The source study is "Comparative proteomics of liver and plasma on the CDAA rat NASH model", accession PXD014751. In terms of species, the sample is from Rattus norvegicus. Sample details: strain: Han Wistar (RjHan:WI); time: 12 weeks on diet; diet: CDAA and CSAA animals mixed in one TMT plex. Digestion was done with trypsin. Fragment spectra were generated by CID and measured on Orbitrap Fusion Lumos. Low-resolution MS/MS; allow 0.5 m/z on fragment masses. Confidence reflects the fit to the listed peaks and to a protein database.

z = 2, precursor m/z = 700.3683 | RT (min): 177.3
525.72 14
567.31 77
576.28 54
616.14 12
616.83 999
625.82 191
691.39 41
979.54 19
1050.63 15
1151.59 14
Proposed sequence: (+229.16)-YSSPTTIATVM [90%]
Mods: a TMT 6/10/11-plex tag on the N-terminus
Bond coverage: 5 of 10
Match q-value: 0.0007
From protein: Peroxisomal bifunctional enzyme (Ehhadh, P07896)
Location: 449-459
Species: Rattus norvegicus
Peptide ends: one end was not made by the enzyme
Residues whose order the peaks leave open: Y1-S3, P4-I7
Peak labels: 567.31 is b3; 979.54 is b7; 1050.63 is b8; 1151.59 is b9; 625.82 is b10(2+); 691.39 is precursor-18(2+)